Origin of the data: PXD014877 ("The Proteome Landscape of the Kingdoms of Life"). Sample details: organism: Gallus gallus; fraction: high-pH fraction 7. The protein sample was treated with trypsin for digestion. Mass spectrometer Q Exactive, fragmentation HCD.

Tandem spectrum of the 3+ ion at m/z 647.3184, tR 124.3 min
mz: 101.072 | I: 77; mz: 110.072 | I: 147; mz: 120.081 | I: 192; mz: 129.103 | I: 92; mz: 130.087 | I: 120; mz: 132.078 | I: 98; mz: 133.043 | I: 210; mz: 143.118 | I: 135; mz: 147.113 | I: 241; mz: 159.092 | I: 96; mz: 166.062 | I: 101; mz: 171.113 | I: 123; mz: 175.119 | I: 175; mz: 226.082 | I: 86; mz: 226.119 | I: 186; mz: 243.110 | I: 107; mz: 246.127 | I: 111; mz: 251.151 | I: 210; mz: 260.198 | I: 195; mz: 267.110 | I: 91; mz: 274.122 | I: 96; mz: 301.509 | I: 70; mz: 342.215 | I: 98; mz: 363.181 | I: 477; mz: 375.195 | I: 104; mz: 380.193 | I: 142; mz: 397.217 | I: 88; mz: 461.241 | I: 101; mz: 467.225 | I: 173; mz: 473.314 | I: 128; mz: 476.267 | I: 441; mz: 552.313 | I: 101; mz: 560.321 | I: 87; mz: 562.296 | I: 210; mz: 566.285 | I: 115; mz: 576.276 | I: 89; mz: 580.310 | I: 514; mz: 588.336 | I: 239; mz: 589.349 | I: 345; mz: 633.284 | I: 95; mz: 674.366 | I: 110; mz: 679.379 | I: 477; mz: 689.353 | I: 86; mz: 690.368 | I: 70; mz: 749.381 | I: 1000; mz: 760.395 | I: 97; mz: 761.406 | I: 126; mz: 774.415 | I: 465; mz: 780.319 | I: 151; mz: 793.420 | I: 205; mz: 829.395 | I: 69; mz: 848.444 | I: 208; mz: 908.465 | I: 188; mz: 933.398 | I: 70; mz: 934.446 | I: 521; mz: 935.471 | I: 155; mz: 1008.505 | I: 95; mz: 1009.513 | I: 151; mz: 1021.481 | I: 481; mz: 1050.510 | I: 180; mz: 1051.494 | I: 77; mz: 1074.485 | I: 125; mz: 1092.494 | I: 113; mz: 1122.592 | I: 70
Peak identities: y1 at 175.119; y3 at 363.181; y4 at 476.267; y5 at 589.349; y6 at 749.381; y6 2+ at 375.195; y7 at 848.444; y8 at 935.471; y9 at 1050.510; b3 at 342.215; b5 at 560.321; b6 at 674.366; b10 at 1092.494; b2-NH3 at 226.119; b10-H2O at 1074.485; F immonium at 120.081; C(cam) immonium at 133.043
Candidate sequences:
- GK[Carbamidomethyl]VFANTDDSVC[Carbamidomethyl]LLGMR (0.65)
- [Carbamidomethyl]-GKVFANTDDSVC[Carbamidomethyl]LLGMR (0.05)
- other (0.30)
The peaks do not settle the modification site.
Observed mass: 1938.933 Da